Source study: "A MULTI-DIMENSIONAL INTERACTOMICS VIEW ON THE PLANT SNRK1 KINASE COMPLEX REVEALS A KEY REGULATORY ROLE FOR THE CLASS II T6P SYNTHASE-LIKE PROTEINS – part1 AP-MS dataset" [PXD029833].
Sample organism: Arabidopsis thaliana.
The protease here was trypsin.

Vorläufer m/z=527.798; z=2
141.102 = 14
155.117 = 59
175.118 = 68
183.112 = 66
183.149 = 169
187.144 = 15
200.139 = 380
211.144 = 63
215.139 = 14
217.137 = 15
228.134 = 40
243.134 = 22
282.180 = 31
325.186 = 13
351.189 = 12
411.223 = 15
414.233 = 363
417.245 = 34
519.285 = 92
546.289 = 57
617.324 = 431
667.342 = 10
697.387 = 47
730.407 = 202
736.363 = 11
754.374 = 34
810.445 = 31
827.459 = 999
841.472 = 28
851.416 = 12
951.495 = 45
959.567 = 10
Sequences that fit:
* NLPIAELER, probability 0.99
Formula: C46H79N13O15
Monoisotopic mass: 1053.5819 Da
Matched intensity: 88%
Bond coverage: 6 of 8
Cleavage: one end was not made by the enzyme
Stretches of unproven order: N1-L2, L7-E8
Ion assignments: 175.118 is y1, 417.245 is y3, 546.289 is y4, 617.324 is y5, 730.407 is y6, 827.459 is y7, 414.233 is y7++, 228.134 is b2, 325.186 is b3, 200.139 is a2, 519.285 is prec-NH3++, 183.149 is internal-LP-CO, 211.144 is internal-LP, 215.139 is internal-EL-CO, 243.134 is internal-EL, 282.180 is internal-PIA, 411.223 is internal-PIAE